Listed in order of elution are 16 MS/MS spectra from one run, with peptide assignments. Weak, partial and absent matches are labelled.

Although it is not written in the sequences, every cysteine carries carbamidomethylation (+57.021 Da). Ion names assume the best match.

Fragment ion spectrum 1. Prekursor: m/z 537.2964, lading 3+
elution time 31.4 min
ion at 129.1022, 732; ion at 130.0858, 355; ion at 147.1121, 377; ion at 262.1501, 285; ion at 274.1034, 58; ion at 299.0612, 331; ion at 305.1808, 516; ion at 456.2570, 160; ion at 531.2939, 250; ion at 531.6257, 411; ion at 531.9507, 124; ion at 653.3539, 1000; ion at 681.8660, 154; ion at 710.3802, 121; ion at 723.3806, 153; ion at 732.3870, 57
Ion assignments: 129.1022: y1-18, 130.0858: y1-17, 147.1121: y1, 274.1034: int DGT, 305.1808: y3, 456.2570: y12^3, 531.2939: parent-18^3, 531.6257: parent-17^3, 653.3539: b11^2, 681.8660: b12^2, 723.3806: b13-18^2, 732.3870: y7
Proposed sequence: KDRPRQPQLADGTK
ID confidence: 90%
Precursor mass error: -1.4 ppm | Bond coverage: 5 of 13 | Source protein: NADH-quinone oxidoreductase subunit G (nuoG, Q88FH2) | Taxon: Pseudomonas putida

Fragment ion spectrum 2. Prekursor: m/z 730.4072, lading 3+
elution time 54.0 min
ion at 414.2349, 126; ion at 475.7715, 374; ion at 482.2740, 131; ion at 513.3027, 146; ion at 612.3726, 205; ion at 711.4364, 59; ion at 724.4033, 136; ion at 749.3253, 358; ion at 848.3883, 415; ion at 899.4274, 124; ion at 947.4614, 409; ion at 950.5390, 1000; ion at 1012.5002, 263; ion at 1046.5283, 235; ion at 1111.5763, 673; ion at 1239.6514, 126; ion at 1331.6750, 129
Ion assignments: 475.7715: y9^2, 482.2740: y4, 724.4033: parent-18^3, 899.4274: b8, 950.5390: y9, 1012.5002: b9, 1111.5763: b10, 1239.6514: b11
Proposed sequence: DDVERGQVLVKPGSVKPHTK
ID confidence: 90%
Precursor mass error: +1.5 ppm | Bond coverage: 5 of 19
Further peaks fit a co-eluting peptide: KGEVVVVCGPSGSGK, charge 2, m/z 730.38; its peaks: 414.2349: b4, 513.3027: b5, 612.3726: b6, 711.4364: b7, 749.3253: y8, 848.3883: y9, 947.4614: y10, 1046.5283: y11

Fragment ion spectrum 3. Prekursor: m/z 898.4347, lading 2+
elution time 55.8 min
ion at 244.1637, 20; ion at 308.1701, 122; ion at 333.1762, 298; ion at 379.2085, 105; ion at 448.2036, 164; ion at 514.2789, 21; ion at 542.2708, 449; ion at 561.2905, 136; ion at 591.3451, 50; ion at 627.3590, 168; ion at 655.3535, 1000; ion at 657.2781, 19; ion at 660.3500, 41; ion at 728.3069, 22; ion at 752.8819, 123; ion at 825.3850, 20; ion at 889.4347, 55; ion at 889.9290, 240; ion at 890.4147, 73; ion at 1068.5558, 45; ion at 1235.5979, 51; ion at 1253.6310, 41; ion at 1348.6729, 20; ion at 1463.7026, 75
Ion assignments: 333.1762: y3, 448.2036: y4, 561.2905: y5, 657.2781: b6, 660.3500: y6, 728.3069: b7, 752.8819: y15^2, 825.3850: b16^2, 889.4347: parent-18^2, 889.9290: parent-17^2, 1068.5558: y10, 1235.5979: b12, 1253.6310: y12, 1348.6729: b13, 1463.7026: b14
Proposed sequence: YQGGHNAGHTLVIDGEK
ID confidence: 90%
Precursor mass error: -5.6 ppm | Bond coverage: 9 of 16 | Source protein: Adenylosuccinate synthetase (purA, A0A2Z4RMY0) | Taxon: Pseudomonas putida

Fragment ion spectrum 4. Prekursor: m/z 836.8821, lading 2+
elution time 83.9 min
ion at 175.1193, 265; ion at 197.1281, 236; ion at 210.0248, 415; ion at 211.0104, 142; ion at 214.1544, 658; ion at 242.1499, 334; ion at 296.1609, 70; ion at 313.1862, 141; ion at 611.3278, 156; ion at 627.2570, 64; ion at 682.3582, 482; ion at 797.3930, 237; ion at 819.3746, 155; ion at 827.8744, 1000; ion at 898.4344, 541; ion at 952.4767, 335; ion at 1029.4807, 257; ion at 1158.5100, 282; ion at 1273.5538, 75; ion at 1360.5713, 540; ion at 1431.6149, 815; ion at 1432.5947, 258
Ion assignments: 175.1193: y1, 214.1544: a2, 242.1499: b2, 296.1609: b3-17, 313.1862: b3, 611.3278: y5, 627.2570: b6-17, 682.3582: y6, 797.3930: y7, 827.8744: parent-18^2, 898.4344: y8, 1029.4807: y9, 1158.5100: y10, 1273.5538: y11, 1360.5713: y12, 1431.6149: y13
Proposed sequence: QLASDEMTDAGHIER
ID confidence: 95%
Precursor mass error: -1.6 ppm | Bond coverage: 10 of 14 | Source protein: endopeptidase La (PP_0680, Q88Q18) | Taxon: Pseudomonas putida

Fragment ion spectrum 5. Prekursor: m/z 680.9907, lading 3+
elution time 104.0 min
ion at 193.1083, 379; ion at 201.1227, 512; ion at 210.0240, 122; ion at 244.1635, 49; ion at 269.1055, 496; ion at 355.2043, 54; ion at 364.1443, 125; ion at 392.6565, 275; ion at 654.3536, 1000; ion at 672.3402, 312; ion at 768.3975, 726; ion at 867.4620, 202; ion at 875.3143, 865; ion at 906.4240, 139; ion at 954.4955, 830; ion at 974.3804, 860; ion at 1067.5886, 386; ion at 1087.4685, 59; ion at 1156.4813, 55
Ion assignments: 201.1227: y2-17, 269.1055: b2, 355.2043: y3, 654.3536: y6, 768.3975: y7, 867.4620: y8, 875.3143: b7, 954.4955: y9, 974.3804: b8, 1067.5886: y10, 1087.4685: b9, 1156.4813: b10-18
Proposed sequence: HMPEYCGVISVNPTTHAK
ID confidence: 90%
Precursor mass error: -2.7 ppm | Bond coverage: 8 of 17 | Source protein: tRNA sulfurtransferase (thiI, Q88CY4) | Taxon: Pseudomonas putida

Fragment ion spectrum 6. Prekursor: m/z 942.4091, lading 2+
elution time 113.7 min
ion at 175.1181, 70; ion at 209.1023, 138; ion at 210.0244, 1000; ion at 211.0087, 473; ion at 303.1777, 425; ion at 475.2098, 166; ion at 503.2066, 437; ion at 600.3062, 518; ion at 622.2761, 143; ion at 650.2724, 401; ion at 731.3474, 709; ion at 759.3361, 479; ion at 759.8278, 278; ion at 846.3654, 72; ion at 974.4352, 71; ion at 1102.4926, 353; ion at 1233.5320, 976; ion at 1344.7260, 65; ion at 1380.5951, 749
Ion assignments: 175.1181: y1, 209.1023: int AH, 303.1777: y2, 475.2098: a4, 503.2066: b4, 600.3062: y5, 622.2761: a5, 650.2724: b5, 731.3474: y6, 759.3361: y12^2, 846.3654: y7, 974.4352: y8, 1102.4926: y9, 1233.5320: y10, 1380.5951: y11
Proposed sequence: MYAHFMQQDMPAEQR with an M+1 precursor
ID confidence: 90%
Bond coverage: 10 of 14

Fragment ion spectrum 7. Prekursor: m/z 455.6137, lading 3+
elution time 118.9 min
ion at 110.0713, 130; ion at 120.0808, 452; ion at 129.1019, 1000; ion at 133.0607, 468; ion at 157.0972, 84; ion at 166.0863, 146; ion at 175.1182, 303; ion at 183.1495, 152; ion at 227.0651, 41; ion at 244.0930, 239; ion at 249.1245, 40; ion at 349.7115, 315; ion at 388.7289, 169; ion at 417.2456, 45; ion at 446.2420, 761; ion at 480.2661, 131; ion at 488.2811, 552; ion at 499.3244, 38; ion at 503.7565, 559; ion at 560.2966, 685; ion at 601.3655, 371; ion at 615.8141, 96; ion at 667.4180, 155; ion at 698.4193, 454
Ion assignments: 175.1182: y1, 349.7115: y6^2, 417.2456: y3, 488.2811: y4, 499.3244: b5, 601.3655: y5, 667.4180: b7, 698.4193: y6
Proposed sequence: VKLTGPAPLALER
ID confidence: 99%
Precursor mass error: +0.4 ppm | Bond coverage: 6 of 12

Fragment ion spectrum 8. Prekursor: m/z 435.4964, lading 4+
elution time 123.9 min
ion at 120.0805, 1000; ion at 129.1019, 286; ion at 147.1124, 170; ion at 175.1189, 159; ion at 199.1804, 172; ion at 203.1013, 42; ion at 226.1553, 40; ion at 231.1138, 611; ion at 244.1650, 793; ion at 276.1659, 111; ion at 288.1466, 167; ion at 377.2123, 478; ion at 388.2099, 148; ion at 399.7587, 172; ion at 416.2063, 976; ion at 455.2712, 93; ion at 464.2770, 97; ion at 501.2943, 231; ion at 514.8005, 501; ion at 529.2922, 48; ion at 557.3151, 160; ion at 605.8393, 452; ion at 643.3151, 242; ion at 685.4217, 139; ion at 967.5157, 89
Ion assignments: 129.1019: y1-18, 147.1124: y1, 226.1553: y2-18, 244.1650: y2, 288.1466: b2, 388.2099: a3, 416.2063: b3, 501.2943: a4, 529.2922: b4, 557.3151: y10^2, 605.8393: y11^2
Proposed sequence: RMQLPAELRAEVTPK
ID confidence: 90%
Precursor mass error: +0.3 ppm | Bond coverage: 6 of 14 | Source protein: ATP-dependent protease ATPase subunit HslU (hslU, Q88D27) | Taxon: Pseudomonas putida

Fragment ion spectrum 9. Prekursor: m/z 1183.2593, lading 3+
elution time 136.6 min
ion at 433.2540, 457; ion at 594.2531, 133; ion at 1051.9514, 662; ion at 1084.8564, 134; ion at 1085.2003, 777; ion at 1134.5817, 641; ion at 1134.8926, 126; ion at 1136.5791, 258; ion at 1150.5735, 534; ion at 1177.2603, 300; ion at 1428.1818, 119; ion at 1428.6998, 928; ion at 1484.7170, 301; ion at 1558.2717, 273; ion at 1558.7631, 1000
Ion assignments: 433.2540: b4, 594.2531: y5, 1084.8564: y29^3, 1136.5791: b10, 1177.2603: parent-18^3, 1428.1818: y26^2, 1484.7170: y27^2, 1558.2717: y28^2
Proposed sequence: VPVHFINEEAPVKKGGEISHVESEIEVSCEAK
ID confidence: 60%

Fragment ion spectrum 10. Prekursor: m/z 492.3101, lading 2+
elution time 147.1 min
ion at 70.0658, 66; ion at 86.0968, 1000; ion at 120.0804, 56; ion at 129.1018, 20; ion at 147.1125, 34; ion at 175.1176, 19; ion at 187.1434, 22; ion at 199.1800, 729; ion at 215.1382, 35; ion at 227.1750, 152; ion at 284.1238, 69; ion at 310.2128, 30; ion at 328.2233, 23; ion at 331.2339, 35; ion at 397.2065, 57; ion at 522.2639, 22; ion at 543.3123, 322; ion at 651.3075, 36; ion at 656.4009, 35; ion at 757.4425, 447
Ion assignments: 70.0658: imm(P), 86.0968: imm(L/I), 129.1018: y1-18, 147.1125: y1, 187.1434: int IT-28, 199.1800: a2, 215.1382: int IT, 227.1750: b2, 284.1238: int PDA, 310.2128: b3-18, 328.2233: b3, 331.2339: y3, 397.2065: int LPDA, 543.3123: y5, 656.4009: y6, 757.4425: y7
Proposed sequence: LITLPDAIK
ID confidence: 99%
Precursor mass error: -0.6 ppm | Bond coverage: 5 of 8 | Source protein: Probable chromosome-partitioning protein ParB (parB, P0A151) | Taxon: Pseudomonas putida

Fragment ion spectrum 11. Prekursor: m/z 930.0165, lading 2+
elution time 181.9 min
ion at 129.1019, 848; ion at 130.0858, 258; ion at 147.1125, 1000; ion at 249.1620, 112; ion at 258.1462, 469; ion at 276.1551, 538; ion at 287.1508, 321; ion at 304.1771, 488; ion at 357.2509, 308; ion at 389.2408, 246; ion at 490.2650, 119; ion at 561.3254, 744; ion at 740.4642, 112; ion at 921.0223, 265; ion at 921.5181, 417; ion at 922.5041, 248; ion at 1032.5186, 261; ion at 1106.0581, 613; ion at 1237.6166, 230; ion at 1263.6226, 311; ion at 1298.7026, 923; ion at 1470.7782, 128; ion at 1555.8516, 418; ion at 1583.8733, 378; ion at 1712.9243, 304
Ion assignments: 129.1019: y1-18, 130.0858: y1-17, 147.1125: y1, 258.1462: y2-18, 276.1551: y2, 287.1508: b2-17, 304.1771: b2, 389.2408: y3, 561.3254: y5, 921.0223: parent-18^2, 921.5181: parent-17^2, 1298.7026: b12, 1470.7782: b14, 1555.8516: y15, 1583.8733: b15, 1712.9243: b16
Proposed sequence: FRPGLLLLSEGDATLEK
ID confidence: 90%
Precursor mass error: -0.8 ppm | Bond coverage: 5 of 16 | Source protein: Glycosyl transferase, group 2 family protein (PP_1792, Q88LY4) | Taxon: Pseudomonas putida

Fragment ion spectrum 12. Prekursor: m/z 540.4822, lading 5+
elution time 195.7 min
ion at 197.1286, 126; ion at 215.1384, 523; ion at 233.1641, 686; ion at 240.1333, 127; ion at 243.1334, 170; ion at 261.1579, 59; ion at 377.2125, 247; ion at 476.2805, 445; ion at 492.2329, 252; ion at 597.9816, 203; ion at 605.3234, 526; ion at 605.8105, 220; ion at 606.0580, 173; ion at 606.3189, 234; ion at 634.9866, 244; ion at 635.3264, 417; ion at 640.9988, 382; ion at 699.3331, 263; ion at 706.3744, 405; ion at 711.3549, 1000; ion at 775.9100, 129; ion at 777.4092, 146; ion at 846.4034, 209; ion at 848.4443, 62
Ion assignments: 215.1384: int LE-28, 233.1641: a2, 243.1334: int LE, 261.1579: b2, 492.2329: y7^2, 597.9816: y14^3, 605.3234: y9^2, 640.9988: y15^3, 699.3331: y5, 711.3549: y11^2, 846.4034: y6
Proposed sequence: LFQEFLELEKPDLIHFHCVQR
ID confidence: 90%
Precursor mass error: +0.3 ppm | Bond coverage: 8 of 20 | Source protein: Glycosyl transferase (PP_1786, Q88LZ0) | Taxon: Pseudomonas putida

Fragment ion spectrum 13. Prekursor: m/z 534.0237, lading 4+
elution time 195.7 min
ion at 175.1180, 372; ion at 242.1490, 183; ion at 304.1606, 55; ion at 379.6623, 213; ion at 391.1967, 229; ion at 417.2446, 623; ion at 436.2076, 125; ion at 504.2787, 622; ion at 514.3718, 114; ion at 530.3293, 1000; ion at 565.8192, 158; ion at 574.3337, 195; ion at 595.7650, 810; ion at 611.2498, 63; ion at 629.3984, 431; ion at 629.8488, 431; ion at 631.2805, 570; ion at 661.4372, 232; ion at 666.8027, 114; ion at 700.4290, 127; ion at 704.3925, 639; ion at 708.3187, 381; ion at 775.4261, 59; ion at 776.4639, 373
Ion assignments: 175.1180: y1, 304.1606: y2, 379.6623: b6^2, 417.2446: y3, 436.2076: b7^2, 530.3293: y4, 595.7650: b10^2, 611.2498: b5, 629.3984: y5, 631.2805: b11^2, 666.8027: b12^2, 700.4290: y6, 708.3187: b13-18^2
Proposed sequence: DRDSHFIFGDAATAVLLER
ID confidence: 70%
Other contenders: DRDSHFIFGDAATAVLIER, 25%

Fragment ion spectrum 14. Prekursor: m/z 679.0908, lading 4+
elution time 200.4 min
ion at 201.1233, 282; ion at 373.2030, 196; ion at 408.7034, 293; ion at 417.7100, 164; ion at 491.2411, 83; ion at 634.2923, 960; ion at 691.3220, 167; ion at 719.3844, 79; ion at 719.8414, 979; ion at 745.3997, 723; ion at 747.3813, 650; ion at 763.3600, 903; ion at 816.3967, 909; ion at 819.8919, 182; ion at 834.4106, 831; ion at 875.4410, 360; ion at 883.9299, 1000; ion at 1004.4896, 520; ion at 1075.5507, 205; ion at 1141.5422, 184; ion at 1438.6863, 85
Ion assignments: 201.1233: int IS, 408.7034: b8-18^2, 417.7100: b8^2, 491.2411: y4, 634.2923: b6, 691.3220: y6, 719.3844: a7, 719.8414: y13^2, 747.3813: b7, 763.3600: y14^2, 816.3967: b8-18, 819.8919: y15^2, 834.4106: b8, 875.4410: y8, 883.9299: y17^2, 1004.4896: y9, 1075.5507: b11, 1141.5422: y10, 1438.6863: y13
Proposed sequence: RFDSAGISLGALSPEAHEALAEAMNR
ID confidence: 90%
Precursor mass error: +1.9 ppm | Bond coverage: 12 of 25 | Source protein: Glutamate synthase [NADPH] large chain (gltB, Q88CV4) | Taxon: Pseudomonas putida

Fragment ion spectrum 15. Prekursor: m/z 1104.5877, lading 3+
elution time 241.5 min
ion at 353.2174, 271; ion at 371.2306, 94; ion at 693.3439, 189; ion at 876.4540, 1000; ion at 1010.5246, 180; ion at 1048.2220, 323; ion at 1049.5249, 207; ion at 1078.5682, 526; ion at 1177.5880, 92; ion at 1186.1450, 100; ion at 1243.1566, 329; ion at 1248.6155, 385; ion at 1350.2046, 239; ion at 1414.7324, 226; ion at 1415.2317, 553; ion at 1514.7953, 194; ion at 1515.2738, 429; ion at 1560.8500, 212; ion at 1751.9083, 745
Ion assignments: 353.2174: b4-18, 371.2306: b4, 693.3439: y12^2, 876.4540: y16^2, 1049.5249: y9, 1078.5682: y19^2, 1177.5880: y10, 1243.1566: y22^2, 1248.6155: y11, 1350.2046: y24^2, 1414.7324: y25^2, 1415.2317: y25^2+i, 1514.7953: y27^2, 1560.8500: b14, 1751.9083: y16
Proposed sequence: AVISLEDVDTIYKIPGVLHAQGLDDFVVER
ID confidence: 90%
Precursor mass error: -1.1 ppm | Bond coverage: 11 of 29 | Source protein: CTP synthase (pyrG, Q88MG1) | Taxon: Pseudomonas putida

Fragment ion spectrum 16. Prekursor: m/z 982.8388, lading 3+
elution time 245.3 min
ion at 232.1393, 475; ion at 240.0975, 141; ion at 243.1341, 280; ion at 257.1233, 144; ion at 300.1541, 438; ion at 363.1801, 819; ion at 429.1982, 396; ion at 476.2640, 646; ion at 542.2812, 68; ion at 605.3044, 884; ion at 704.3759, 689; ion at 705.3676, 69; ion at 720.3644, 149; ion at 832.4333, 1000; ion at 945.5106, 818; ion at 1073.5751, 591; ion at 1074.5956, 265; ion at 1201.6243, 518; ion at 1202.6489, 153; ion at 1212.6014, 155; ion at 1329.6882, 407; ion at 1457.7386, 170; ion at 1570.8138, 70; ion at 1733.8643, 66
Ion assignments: 232.1393: y2, 243.1341: int EL, 257.1233: int QQ, 300.1541: b3, 363.1801: y3, 429.1982: b4, 476.2640: y4, 542.2812: b5, 605.3044: y5, 704.3759: y6, 720.3644: y12-18^2, 832.4333: y7, 945.5106: y8, 1073.5751: y9, 1201.6243: y10, 1212.6014: b11, 1329.6882: y11, 1457.7386: y12, 1570.8138: y13
Proposed sequence: GELEITDLNNLYLQQQQLQVEIMGR with an M+1 precursor
ID confidence: 90%
Bond coverage: 16 of 24

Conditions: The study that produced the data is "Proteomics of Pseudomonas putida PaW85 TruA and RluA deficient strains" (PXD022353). The sample originates from Pseudomonas putida KT2440. The sample: strain: PaW85 (KT2440 isogenic); material: whole cells; genotype: rluA deletion; medium: M9 glucose + casamino acids; time: mid-log phase. Peptides were produced with trypsin as the protease. Which instrument? LTQ Orbitrap XL.